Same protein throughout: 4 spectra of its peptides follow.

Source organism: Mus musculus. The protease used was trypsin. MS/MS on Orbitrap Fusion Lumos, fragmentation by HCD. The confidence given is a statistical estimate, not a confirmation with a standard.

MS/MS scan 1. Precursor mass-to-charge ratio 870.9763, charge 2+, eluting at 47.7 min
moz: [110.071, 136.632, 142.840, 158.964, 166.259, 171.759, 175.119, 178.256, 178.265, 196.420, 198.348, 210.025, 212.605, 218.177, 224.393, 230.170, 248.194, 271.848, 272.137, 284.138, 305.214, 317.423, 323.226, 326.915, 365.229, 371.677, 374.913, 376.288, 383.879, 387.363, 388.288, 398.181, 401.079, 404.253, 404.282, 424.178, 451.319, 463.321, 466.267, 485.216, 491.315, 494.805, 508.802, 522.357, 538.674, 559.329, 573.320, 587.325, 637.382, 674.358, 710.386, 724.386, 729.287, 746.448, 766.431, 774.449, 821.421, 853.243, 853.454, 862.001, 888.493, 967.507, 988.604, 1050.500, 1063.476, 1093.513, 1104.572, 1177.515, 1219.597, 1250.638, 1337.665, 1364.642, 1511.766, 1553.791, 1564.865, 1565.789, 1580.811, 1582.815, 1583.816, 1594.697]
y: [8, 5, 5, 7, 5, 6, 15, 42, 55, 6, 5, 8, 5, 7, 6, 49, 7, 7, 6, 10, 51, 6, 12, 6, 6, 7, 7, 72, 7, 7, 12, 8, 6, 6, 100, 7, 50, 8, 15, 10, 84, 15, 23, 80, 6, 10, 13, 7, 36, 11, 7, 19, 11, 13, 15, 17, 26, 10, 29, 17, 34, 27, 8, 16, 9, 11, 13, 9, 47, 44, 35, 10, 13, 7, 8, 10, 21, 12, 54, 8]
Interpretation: [TMTpro]-VSPWNSEDAK[TMTpro]
How sure: 0.99
Also possible: none found
Labelled peaks: 451.319 = y1+ +K[TMTpro]; 522.357 = y2+ +A; 637.382 = y3+ +D; 766.431 = y4+ +E; 853.454 = y5+ +S; 967.507 = y6+ +N; 1250.638 = y8+ +PW; 1337.665 = y9+ +S; 404.282 = b1+ +[TMTpro]-V; 491.315 = b2+ +S; 774.449 = b4+ +PW; 888.493 = b5+ +N; 1104.572 = b7+ +SE; 1219.597 = b8+ +D; 376.288 = a1+; 463.321 = a2+; 746.448 = a4+; 284.138 = int. PW; 398.181 = int. PWN; 485.216 = int. SPWN; 729.287 = int. PWNSED; 305.214 = tag ion

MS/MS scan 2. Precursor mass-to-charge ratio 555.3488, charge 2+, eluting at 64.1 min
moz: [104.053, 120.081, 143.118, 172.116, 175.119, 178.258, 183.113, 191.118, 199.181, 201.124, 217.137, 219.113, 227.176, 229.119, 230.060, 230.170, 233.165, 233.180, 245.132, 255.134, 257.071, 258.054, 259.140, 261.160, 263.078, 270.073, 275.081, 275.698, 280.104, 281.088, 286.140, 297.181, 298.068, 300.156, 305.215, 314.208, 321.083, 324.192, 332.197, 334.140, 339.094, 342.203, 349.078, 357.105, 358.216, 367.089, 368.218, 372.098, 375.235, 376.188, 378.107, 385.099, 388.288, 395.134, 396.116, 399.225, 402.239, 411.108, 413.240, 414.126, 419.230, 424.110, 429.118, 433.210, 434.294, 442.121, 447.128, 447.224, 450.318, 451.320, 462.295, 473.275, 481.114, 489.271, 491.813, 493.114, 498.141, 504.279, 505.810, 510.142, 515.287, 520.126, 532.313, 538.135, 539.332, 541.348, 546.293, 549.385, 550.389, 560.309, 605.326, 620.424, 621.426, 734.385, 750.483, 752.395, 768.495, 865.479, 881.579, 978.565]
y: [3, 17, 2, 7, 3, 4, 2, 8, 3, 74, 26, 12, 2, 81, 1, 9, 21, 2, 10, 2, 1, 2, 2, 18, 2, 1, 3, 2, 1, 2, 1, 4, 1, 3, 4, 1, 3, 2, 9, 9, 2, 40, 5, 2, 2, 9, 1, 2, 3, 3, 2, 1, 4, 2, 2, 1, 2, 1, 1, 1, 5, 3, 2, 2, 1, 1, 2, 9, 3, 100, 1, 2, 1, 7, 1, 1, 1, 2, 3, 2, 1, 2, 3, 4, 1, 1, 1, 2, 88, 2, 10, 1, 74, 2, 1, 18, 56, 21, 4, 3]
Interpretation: DIIFAVK[TMTpro]
How sure: 0.95
Also possible: none found
Labelled peaks: 451.320 = y1+ +K[TMTpro]; 550.389 = y2+ +V; 621.426 = y3+ +A; 768.495 = y4+ +F; 881.579 = y5+ +I; 229.119 = b2+ +DI; 342.203 = b3+ +I; 489.271 = b4+ +F; 560.309 = b5+ +A; 434.294 = y1-NH3+; 750.483 = y4-H2O+; 324.192 = b3-H2O+; 201.124 = a2+; 314.208 = a3+; 532.313 = a5+; 191.118 = int. FA-CO; 199.181 = int. II-CO; 219.113 = int. FA; 227.176 = int. II; 233.165 = int. IF-CO; 261.160 = int. IF; 332.197 = int. IFA; 120.081 = Imm-F; 305.215 = tag ion

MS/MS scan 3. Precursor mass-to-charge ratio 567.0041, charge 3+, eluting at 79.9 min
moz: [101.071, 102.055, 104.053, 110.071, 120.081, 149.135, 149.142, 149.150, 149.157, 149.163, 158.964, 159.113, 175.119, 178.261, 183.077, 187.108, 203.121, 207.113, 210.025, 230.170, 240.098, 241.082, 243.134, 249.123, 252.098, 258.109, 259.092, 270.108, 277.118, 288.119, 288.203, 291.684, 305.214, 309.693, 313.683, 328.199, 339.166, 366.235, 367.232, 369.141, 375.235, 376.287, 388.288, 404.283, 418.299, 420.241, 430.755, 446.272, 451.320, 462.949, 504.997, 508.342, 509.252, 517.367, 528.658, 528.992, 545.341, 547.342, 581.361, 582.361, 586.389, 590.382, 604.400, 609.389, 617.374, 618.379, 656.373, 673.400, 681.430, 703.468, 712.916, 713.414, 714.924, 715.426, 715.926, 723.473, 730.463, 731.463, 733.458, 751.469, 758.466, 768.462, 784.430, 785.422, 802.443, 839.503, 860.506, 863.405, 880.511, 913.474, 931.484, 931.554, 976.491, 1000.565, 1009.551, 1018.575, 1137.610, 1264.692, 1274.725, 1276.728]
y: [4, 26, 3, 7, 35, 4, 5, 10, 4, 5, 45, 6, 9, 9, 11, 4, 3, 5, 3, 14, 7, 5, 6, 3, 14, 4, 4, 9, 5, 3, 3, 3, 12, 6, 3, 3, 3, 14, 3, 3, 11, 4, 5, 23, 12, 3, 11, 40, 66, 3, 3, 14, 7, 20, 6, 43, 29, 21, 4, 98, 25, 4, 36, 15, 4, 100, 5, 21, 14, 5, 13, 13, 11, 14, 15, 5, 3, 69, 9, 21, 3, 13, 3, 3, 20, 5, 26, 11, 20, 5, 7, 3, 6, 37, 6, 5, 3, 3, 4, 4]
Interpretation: [TMTpro]-IEAIEASVMK[TMTpro]
How sure: 0.99
Also possible: none found
Labelled peaks: 451.320 = y1+ +K[TMTpro]; 582.361 = y2+ +M; 291.684 = y2++; 681.430 = y3+ +V; 768.462 = y4+ +S; 839.503 = y5+ +A; 418.299 = b1+ +[TMTpro]-I; 547.342 = b2+ +E; 618.379 = b3+ +A; 731.463 = b4+ +I; 860.506 = b5+ +E; 1018.575 = b7+ +AS; 1000.565 = b7-H2O+; 590.382 = a3+; 703.468 = a4+; 270.108 = int. EAS-H2O; 288.119 = int. EAS; 102.055 = Imm-E; 104.053 = Imm-M; 305.214 = tag ion

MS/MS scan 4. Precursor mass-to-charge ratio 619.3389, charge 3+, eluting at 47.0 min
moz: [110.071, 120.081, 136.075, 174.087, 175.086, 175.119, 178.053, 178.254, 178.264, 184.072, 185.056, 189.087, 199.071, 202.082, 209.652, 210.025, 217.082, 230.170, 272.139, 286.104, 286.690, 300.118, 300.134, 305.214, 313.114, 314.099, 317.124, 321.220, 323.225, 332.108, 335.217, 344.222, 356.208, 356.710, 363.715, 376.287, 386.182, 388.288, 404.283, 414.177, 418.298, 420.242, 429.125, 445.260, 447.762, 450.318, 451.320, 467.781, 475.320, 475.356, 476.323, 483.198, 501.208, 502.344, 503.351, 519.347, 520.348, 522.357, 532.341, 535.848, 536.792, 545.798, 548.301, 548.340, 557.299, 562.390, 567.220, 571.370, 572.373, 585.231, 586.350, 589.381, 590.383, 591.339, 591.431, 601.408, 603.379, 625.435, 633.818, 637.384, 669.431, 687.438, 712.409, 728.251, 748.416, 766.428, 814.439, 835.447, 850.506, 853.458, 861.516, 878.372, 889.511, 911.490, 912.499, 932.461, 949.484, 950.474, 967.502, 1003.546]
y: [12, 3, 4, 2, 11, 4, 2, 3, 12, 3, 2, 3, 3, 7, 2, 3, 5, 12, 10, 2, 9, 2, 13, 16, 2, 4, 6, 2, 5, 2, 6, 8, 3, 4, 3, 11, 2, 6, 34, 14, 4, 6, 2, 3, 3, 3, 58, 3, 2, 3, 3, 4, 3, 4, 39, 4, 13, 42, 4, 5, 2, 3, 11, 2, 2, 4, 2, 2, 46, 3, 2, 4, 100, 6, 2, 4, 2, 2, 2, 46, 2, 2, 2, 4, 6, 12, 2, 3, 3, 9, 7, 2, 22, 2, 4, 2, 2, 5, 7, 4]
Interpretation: [TMTpro]-VVSPW[Oxidation]NSEDAK[TMTpro]
How sure: 0.90
Also possible: none found
Labelled peaks: 451.320 = y1+ +K[TMTpro]; 522.357 = y2+ +A; 637.384 = y3+ +D; 766.428 = y4+ +E; 853.458 = y5+ +S; 967.502 = y6+ +N; 633.818 = y8++ +PW[Oxidation]; 404.283 = b1+ +[TMTpro]-V; 503.351 = b2+ +V; 590.383 = b3+ +S; 687.438 = b4+ +P; 889.511 = b5+ +W[Oxidation]; 1003.546 = b6+ +N; 748.416 = y4-H2O+; 835.447 = y5-H2O+; 949.484 = y6-H2O+; 950.474 = y6-NH3+; 572.373 = b3-H2O+; 669.431 = b4-H2O+; 376.287 = a1+; 475.356 = a2+; 562.390 = a3+; 861.516 = a5+; 174.087 = int. NS-CO; 184.072 = int. NS-H2O; 189.087 = int. SE-CO; 199.071 = int. SE-H2O; 202.082 = int. NS; 217.082 = int. SE; 272.139 = int. PW[Oxidation]-CO; 300.134 = int. PW[Oxidation]; 314.099 = int. SED-H2O; 317.124 = int. W[Oxidation]N; 332.108 = int. SED; 414.177 = int. PW[Oxidation]N; 501.208 = int. SPW[Oxidation]N; 305.214 = tag ion

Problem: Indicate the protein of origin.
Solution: Pyruvate dehydrogenase E1 component subunit beta, mitochondrial (Pdhb, Q9D051).

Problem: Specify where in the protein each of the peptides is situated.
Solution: VVSPWNSEDAK (174-184), VSPWNSEDAK (175-184), IEAIEASVMK (276-285), DIIFAVK (348-354).

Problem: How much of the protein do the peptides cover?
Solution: Out of 359 residues, 28; that is 8%.